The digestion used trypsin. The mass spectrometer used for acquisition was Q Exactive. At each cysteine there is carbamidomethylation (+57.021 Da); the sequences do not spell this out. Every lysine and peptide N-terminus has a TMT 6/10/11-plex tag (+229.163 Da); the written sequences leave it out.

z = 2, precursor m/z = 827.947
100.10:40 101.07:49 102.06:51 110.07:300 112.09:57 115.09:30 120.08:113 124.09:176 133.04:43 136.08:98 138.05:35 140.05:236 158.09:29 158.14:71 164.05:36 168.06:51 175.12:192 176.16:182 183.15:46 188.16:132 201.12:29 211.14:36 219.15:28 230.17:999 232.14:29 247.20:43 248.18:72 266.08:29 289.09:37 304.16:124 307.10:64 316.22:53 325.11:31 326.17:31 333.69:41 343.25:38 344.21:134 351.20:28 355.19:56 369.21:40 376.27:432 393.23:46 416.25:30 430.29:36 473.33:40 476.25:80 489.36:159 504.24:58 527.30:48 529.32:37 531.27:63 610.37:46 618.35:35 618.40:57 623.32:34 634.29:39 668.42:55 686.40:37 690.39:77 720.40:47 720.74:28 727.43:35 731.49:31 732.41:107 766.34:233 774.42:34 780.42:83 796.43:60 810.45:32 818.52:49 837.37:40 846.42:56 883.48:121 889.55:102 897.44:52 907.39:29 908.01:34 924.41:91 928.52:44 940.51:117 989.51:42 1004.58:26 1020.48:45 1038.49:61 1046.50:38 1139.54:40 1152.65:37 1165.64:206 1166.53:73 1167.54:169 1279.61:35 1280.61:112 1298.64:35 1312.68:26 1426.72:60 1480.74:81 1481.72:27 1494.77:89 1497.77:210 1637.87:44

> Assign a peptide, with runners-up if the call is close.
{"NCFDASLEIK": "confident"}

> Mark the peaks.
102.06 Imm-E, 120.08 Imm-F, 133.04 Imm-C(cam), 230.17 whole tag, 316.22 a1+, 344.21 b1+, 376.27 y1+, 476.25 a2+, 489.36 y2+, 504.24 b2+, 618.40 y3+, 623.32 a3+, 731.49 y4+, 766.34 b4+, 818.52 y5+, 837.37 b5+, 889.55 y6+, 907.39 b6-NH3+, 924.41 b6+, 1004.58 y7+, 1166.53 b8+, 1279.61 b9+